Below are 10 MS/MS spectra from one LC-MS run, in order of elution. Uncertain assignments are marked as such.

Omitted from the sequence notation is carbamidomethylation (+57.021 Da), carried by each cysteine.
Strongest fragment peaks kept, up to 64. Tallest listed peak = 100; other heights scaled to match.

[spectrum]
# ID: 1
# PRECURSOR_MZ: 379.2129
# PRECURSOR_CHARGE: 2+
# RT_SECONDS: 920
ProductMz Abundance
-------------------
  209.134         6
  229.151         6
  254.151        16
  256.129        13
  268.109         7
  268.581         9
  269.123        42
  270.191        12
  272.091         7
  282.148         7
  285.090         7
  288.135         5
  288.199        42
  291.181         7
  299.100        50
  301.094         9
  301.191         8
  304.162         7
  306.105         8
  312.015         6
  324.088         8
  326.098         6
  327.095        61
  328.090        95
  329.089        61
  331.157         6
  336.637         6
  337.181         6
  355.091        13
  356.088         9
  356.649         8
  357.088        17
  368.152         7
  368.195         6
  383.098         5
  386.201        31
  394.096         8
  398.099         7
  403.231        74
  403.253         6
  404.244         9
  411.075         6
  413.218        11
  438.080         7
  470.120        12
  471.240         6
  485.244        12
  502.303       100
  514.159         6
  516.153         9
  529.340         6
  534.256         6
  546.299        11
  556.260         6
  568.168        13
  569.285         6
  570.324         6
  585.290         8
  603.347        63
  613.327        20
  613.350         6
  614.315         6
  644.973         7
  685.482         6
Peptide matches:
1. GPTVVER (probable, 95%)
Calculated mass: 756.4130 Da
Assigned peaks:
| m/z | ion |
|---|---|
| 502.303 | y_4 |
| 403.231 | y_3 |
| 603.347 | y_5 |
| 386.201 | y_3-NH3 |
| 256.129 | b_3 |
| 304.162 | y_2 |

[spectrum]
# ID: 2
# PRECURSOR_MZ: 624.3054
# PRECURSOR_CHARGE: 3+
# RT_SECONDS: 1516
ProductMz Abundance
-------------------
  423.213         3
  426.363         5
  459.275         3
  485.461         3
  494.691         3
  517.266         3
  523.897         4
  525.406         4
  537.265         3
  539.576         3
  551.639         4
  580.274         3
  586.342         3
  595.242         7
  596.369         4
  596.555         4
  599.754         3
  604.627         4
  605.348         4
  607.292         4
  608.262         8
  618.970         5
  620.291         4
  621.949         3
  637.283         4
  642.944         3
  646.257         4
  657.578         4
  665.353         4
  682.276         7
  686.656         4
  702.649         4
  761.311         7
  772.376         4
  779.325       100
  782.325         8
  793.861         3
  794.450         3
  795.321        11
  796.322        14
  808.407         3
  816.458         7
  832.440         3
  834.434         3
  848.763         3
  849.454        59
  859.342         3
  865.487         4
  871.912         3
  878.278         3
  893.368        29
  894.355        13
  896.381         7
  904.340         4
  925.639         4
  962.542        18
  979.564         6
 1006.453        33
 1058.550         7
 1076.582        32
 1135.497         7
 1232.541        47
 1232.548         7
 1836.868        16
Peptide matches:
1. LRPAGQPELNPSSDM(ox)DK (unlikely, 35%)
2. LRP(ox)AGQPELNPSSDMDK (unlikely, 20%)
3. other (possible, 45%)
The site of the modification is ambiguous.
Assigned peaks, assuming the first:
| m/z | ion |
|---|---|
| 849.454 | b_8 |
| 1076.582 | b_10 |
| 962.542 | b_9 |
| 795.321 | y_7 |
| 605.348 | b_6-H2O |
| 665.353 | b_13-H2O²⁺ |
| 580.274 | int. PAGQPE |
| 832.440 | b_8-NH3 |

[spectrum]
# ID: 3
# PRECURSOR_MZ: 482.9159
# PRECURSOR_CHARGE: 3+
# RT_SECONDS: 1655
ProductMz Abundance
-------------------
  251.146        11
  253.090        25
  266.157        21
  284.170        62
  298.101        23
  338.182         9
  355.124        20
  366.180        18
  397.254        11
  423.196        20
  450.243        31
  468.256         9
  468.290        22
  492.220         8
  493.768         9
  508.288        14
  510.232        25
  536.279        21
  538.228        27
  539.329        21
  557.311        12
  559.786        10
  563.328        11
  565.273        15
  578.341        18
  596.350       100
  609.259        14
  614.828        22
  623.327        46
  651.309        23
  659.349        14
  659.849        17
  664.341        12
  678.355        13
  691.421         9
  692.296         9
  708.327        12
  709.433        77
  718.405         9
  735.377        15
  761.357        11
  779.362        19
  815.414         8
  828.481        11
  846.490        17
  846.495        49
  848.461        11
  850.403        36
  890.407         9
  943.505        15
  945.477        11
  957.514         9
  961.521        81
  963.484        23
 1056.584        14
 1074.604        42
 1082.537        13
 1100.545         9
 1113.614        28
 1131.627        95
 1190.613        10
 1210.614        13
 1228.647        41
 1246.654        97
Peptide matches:
1. EADGLDHLGAAIHK (confident, 99%)
Calculated mass: 1445.7263 Da
Assigned peaks:
| m/z | ion |
|---|---|
| 596.350 | y_6 |
| 1246.654 | y_12 |
| 1131.627 | y_11 |
| 961.521 | y_9 |
| 709.433 | y_7 |
| 284.170 | y_2 |
| 846.495 | y_8 |
| 1074.604 | y_10 |
| 1228.647 | y_12-H2O |
| 1113.614 | y_11-H2O |
| 253.090 | int. DH |
| 298.101 | b_3-H2O |
| 614.828 | y_12-H2O²⁺ |
| 468.290 | y_4 |
| 539.329 | y_5 |
| 423.196 | int. GLDH |
| 355.124 | b_4-H2O |
| 659.849 | y_13²⁺ iso1 |
| 943.505 | y_9-H2O |
| 1056.584 | y_10-H2O |
| 659.349 | y_13²⁺ |
| 557.311 | y_11-H2O²⁺ |
| 397.254 | y_3 |
| 890.407 | b_9-H2O |

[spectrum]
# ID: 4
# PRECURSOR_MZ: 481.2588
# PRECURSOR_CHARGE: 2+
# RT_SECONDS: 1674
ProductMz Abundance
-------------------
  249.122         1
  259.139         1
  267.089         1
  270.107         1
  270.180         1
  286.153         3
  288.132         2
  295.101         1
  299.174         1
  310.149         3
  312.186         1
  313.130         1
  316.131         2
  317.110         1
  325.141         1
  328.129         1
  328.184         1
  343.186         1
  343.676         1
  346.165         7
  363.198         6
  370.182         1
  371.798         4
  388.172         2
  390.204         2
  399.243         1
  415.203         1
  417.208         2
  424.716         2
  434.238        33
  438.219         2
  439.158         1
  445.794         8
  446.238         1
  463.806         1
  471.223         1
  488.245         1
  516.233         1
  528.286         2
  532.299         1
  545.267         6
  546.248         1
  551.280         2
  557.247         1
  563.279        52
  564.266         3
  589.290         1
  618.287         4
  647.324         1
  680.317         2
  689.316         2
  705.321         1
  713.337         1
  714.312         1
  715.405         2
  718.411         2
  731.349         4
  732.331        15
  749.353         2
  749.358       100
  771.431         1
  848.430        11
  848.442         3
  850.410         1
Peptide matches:
1. LVWEASTR (confident, 99%)
Calculated mass: 960.5029 Da
Assigned peaks:
| m/z | ion |
|---|---|
| 749.358 | y_6 |
| 563.279 | y_5 |
| 434.238 | y_4 |
| 732.331 | y_6-NH3 |
| 848.430 | y_7 |
| 363.198 | y_3 |
| 545.267 | y_5-H2O |
| 731.349 | y_6-H2O |
| 417.208 | y_4-NH3 |
| 316.131 | int. WE |
| 528.286 | b_4 |
| 424.716 | y_7²⁺ |
| 288.132 | int. WE-CO |
| 399.243 | b_3 |
| 259.139 | y_2-NH3 |
| 546.248 | y_5-NH3 |

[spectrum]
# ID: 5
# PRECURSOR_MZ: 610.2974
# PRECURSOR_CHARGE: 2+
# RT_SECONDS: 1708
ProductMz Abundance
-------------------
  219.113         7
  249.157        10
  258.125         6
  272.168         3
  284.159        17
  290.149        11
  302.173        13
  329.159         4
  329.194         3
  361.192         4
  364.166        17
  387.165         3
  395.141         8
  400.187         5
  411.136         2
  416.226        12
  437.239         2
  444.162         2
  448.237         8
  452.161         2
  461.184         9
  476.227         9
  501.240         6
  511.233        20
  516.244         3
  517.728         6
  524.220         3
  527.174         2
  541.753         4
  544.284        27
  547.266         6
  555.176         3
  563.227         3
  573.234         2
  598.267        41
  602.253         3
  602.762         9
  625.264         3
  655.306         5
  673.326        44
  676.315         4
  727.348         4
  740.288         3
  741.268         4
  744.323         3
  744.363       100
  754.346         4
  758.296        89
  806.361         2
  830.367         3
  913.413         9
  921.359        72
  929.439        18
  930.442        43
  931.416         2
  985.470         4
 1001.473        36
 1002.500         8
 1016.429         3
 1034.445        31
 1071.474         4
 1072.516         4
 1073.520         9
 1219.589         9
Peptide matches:
1. FAAWAEQSGPR (confident, 99%)
Calculated mass: 1218.5782 Da
Assigned peaks:
| m/z | ion |
|---|---|
| 744.363 | y_7 |
| 673.326 | y_6 |
| 930.442 | y_8 |
| 1001.473 | y_9 |
| 544.284 | y_5 |
| 364.166 | y_7-NH3²⁺ |
| 416.226 | y_4 |
| 290.149 | b_3 |
| 476.227 | b_4 |
| 913.413 | y_8-NH3 |
| 1219.589 | precursor |
| 448.237 | a_4 |
| 219.113 | b_2 |
| 258.125 | int. AW |
| 547.266 | b_5 |
| 501.240 | y_9²⁺ |
| 655.306 | y_6-H2O |
| 676.315 | b_6 |
| 727.348 | y_7-NH3 |
| 1072.516 | y_10 |
| 329.159 | int. AAW |
| 329.194 | y_3 |
| 272.168 | y_2 |
| 387.165 | int. WAE |

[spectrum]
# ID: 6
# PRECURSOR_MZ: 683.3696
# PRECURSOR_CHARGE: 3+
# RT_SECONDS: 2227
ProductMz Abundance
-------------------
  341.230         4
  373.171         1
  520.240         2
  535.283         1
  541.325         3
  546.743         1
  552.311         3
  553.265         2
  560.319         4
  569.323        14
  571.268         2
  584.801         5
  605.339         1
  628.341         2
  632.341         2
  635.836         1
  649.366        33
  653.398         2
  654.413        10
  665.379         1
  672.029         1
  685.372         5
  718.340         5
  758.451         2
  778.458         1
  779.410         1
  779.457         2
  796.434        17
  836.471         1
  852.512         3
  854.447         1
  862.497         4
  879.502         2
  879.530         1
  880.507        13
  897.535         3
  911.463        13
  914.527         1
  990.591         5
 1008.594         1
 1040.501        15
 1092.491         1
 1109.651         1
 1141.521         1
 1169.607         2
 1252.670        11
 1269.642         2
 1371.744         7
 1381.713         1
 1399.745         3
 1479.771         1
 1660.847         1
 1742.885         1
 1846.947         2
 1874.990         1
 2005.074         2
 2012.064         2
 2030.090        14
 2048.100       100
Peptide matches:
1. ALRPMLPTKEDFPYTIR (confident, 99%)
Calculated mass: 2047.0925 Da
Assigned peaks:
| m/z | ion |
|---|---|
| 2048.100 | precursor |
| 649.366 | y_5 |
| 796.434 | y_6 |
| 1040.501 | y_8 |
| 569.323 | b_5 |
| 911.463 | y_7 |
| 880.507 | b_8 |
| 1252.670 | b_11 |
| 1371.744 | a_12 |
| 584.801 | y_9²⁺ |
| 718.340 | int. PTKEDF |
| 990.591 | b_9-H2O |
| 341.230 | b_3 |
| 862.497 | b_8-H2O |
| 560.319 | b_10-H2O²⁺ |
| 852.512 | a_8 |
| 552.311 | y_4 |
| 1399.745 | b_12 |
| 541.325 | a_5 |
| 779.457 | b_7 |
| 632.341 | y_5-NH3 |
| 520.240 | int. KEDF |
| 1269.642 | y_10 |
| 571.268 | int. PTKED |
| 1846.947 | y_15-NH3 |
| 373.171 | int. KED |
| 1008.594 | b_9 |
| 1742.885 | b_15-H2O |
| 1381.713 | b_12-H2O |
| 665.379 | b_6-NH3 |
| 779.410 | y_6-NH3 |
| 854.447 | y_14²⁺ |
| 1479.771 | y_12 |
| 535.283 | y_4-NH3 |

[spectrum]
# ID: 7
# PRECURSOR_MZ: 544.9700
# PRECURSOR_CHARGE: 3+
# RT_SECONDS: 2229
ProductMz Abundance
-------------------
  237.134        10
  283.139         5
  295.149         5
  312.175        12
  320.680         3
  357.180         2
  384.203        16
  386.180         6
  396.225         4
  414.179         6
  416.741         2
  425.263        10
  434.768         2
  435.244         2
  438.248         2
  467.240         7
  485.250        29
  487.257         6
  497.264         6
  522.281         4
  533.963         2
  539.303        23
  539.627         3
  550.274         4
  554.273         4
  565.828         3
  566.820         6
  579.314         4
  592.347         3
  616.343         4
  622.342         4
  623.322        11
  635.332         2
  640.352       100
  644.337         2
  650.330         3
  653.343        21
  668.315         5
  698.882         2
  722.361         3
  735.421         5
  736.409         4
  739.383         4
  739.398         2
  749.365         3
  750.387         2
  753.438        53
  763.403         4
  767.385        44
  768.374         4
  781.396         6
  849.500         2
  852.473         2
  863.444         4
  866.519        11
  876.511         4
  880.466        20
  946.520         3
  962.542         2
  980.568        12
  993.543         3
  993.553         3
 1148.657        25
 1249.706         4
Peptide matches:
1. VHFTPANLLTNLHR (confident, 98%)
Calculated mass: 1631.8896 Da
Assigned peaks:
| m/z | ion |
|---|---|
| 640.352 | y_5 |
| 753.438 | y_6 |
| 767.385 | b_7 |
| 485.250 | b_4 |
| 1148.657 | y_10 |
| 539.303 | y_4 |
| 653.343 | b_6 |
| 880.466 | b_8 |
| 384.203 | b_3 |
| 980.568 | y_8 |
| 312.175 | y_2 |
| 623.322 | y_5-NH3 |
| 866.519 | y_7 |
| 237.134 | b_2 |
| 425.263 | y_3 |
| 467.240 | b_4-H2O |
| 386.180 | int. HFT |
| 283.139 | int. PAN |
| 735.421 | y_6-H2O |
| 295.149 | y_2-NH3 |
| 736.409 | y_6-NH3 |
| 396.225 | int. PANL |
| 863.444 | b_8-NH3 |
| 622.342 | y_5-H2O |
| 616.343 | y_11-H2O²⁺ |
| 1249.706 | y_11 |
| 522.281 | y_4-NH3 |
| 565.828 | y_10-H2O²⁺ |
| 749.365 | b_7-H2O |
| 993.553 | b_9 |
| 320.680 | y_5²⁺ |
| 852.473 | a_8 |
| 962.542 | y_8-H2O |
| 635.332 | b_6-H2O |
| 698.882 | y_12²⁺ |
| 849.500 | y_7-NH3 |

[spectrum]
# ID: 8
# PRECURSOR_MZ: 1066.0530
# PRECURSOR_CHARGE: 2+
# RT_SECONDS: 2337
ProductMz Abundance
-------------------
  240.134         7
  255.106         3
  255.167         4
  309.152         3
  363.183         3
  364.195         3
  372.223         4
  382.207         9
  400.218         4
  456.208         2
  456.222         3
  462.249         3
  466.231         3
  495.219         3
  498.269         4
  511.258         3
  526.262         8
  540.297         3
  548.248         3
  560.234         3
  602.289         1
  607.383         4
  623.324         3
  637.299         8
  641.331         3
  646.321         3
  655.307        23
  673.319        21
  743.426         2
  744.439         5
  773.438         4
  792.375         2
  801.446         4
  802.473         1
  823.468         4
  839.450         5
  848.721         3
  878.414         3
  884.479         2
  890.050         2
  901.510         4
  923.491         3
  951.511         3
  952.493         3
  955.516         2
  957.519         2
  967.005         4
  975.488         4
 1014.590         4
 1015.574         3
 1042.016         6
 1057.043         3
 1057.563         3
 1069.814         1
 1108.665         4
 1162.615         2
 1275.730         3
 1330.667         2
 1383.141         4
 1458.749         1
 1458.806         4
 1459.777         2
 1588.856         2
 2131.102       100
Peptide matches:
1. GAASIGSEPSIM(ox)LTGPALVSEK (probable, 90%)
Calculated mass: 2130.0878 Da
Assigned peaks:
| m/z | ion |
|---|---|
| 2131.102 | precursor |
| 655.307 | b_8-H2O |
| 673.319 | b_8 |
| 382.207 | b_5-H2O |
| 526.262 | b_7-H2O |
| 1458.806 | y_14 |
| 372.223 | a_5 |
| 901.510 | y_9 |
| 400.218 | b_5 |
| 1014.590 | y_10 |
| 363.183 | y_3 |
| 462.249 | y_4 |
| 1057.043 | precursor-H2O²⁺ |
| 884.479 | y_9-NH3 |
| 743.426 | y_7 |

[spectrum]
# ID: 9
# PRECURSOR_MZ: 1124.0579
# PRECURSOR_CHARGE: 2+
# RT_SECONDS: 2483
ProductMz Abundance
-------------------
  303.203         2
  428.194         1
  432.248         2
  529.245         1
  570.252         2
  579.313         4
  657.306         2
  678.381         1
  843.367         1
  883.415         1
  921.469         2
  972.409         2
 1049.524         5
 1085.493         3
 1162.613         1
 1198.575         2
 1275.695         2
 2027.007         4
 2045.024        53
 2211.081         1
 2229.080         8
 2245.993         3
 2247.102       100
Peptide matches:
1. AMPAGTQDAELIQNEVFEVGK (confident, 99%)
Calculated mass: 2246.0889 Da
Assigned peaks:
| m/z | ion |
|---|---|
| 2247.102 | precursor |
| 2045.024 | y_19 |
| 1049.524 | y_9 |
| 579.313 | y_5 |
| 2027.007 | y_19-H2O |
| 1085.493 | b_11 |
| 432.248 | y_4 |
| 972.409 | b_10 |
| 570.252 | int. PAGTQD |
| 657.306 | b_7 |
| 921.469 | y_8 |
| 1275.695 | y_11 |
| 1198.575 | b_12 |
| 303.203 | y_3 |
| 1162.613 | y_10 |
| 529.245 | b_6 |
| 843.367 | b_9 |
| 678.381 | y_6 |
| 428.194 | b_5 |

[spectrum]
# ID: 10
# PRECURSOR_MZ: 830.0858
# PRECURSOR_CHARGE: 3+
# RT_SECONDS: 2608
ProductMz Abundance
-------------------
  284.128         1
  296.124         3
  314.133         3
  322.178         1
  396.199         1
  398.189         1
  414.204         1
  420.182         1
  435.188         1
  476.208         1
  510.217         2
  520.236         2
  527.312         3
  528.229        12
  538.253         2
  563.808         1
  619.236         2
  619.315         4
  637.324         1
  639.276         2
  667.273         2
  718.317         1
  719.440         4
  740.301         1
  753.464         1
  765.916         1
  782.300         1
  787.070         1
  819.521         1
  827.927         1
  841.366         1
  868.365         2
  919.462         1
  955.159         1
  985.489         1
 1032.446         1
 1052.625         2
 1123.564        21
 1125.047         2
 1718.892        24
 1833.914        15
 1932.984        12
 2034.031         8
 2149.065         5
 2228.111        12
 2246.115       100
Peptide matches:
1. EIPDTVDPDGAYYPHVALFAGLK (probable, 90%)
Calculated mass: 2487.2322 Da
Assigned peaks:
| m/z | ion |
|---|---|
| 2246.115 | y_21 |
| 1718.892 | y_16 |
| 1123.564 | y_21²⁺ |
| 1833.914 | y_17 |
| 2228.111 | y_21-H2O |
| 528.229 | int. PDTVD |
| 1932.984 | y_18 |
| 2034.031 | y_19 |
| 2149.065 | y_20 |
| 719.440 | y_7 |
| 314.133 | int. PDT |
| 296.124 | int. PDT-H2O |
| 538.253 | b_5-H2O |
| 667.273 | int. PDGAYY |
| 1052.625 | y_10 |
| 322.178 | b_3-H2O |
| 637.324 | b_6-H2O |
| 787.070 | y_22³⁺ |

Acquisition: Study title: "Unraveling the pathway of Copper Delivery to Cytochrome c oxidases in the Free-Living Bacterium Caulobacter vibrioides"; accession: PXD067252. organism=Caulobacter vibrioides NA1000. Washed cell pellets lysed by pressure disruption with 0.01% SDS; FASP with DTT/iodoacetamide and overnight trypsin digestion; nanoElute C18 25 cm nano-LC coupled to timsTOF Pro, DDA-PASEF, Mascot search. Sample details: strain: NA1000; material: whole cells. Peptides were generated by digestion with trypsin. Source instrument: timsTOF Pro.